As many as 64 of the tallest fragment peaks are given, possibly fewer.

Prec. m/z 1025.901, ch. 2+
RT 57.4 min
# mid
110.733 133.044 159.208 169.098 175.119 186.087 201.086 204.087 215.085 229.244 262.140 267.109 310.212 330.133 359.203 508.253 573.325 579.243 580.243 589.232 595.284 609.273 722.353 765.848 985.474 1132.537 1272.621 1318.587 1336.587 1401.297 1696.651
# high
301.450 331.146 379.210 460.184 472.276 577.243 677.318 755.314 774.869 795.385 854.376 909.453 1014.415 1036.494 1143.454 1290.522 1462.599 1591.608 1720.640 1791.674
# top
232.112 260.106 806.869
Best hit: C[Carbamidomethyl]VAEEGDFEC[Carbamidomethyl]VC[Carbamidomethyl]SEGFR - high
Calculated monoisotopic mass: 2049.7867 Da; Bond coverage: 13 of 16; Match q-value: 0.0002; Protein's organism: Danio rerio; Residues the ladder does not order: C1-V2, G6-D7, G15-F16
Peaks accounted for: a1 133.04, y1 175.12, int. AE 201.09, a2 232.11, b2 260.11, b3 331.15, y3 379.21, b4 460.18, y4 508.25, b5 589.23, y5 595.28, y6 755.31, y7 854.38, y8 1014.42, y9 1143.45, y10 1290.52, y12 1462.60, y13 1591.61, y14 1720.64, y15 1791.67

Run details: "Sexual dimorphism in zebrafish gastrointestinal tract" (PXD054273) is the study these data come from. Sample organism: Danio rerio. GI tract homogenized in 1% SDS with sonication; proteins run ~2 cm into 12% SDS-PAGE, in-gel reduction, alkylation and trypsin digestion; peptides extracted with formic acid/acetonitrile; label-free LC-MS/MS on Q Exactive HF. Sample details: material: gastrointestinal tract. Digestion: trypsin. How were the spectra acquired? On Q Exactive HF, using HCD.